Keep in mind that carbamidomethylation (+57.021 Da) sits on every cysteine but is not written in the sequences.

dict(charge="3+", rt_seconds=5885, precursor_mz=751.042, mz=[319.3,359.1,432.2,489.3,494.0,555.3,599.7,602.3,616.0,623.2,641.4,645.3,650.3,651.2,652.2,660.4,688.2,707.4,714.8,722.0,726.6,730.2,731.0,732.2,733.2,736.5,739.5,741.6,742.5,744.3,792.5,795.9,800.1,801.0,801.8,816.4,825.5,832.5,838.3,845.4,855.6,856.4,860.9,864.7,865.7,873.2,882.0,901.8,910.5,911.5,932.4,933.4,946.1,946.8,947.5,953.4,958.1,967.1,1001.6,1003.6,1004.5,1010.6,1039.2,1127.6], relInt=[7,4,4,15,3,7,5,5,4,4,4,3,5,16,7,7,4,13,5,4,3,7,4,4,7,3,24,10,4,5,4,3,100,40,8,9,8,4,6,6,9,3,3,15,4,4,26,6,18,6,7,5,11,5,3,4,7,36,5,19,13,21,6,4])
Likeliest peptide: RFEVLVNCTEASDQLGLSGR
P(correct): 99%
Alternative assignments: none
Molecular formula: C94H155N29O33S
Calculated mass: 2250.1063 Da
Matched intensity: 32%
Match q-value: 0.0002
Observed mass: 2250.104 Da
Peak labels: 319.3 = y3, 432.2 = y4, 489.3 = y5, 602.3 = y6, 845.4 = y8, 1003.6 = y10, 645.3 = b5, 744.3 = b6, 660.4 = b11^2, 825.5 = b14^2, 882.0 = b15^2, 967.1 = b17^2, 1010.6 = b18^2, 651.2 = b11-H2O^2, 816.4 = b14-H2O^2, 1004.5 = y10 M+1

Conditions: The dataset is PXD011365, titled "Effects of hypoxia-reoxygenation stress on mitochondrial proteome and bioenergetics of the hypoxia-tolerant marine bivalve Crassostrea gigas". Origin (species): Magallana gigas. Conditions of this sample: material: gill mitochondria; extract: phosphoprotein-enriched mitochondrial proteins. Peptides were generated by digestion with trypsin. Fragmentation method: CID. Low-resolution MS/MS; allow 0.5 m/z on fragment masses.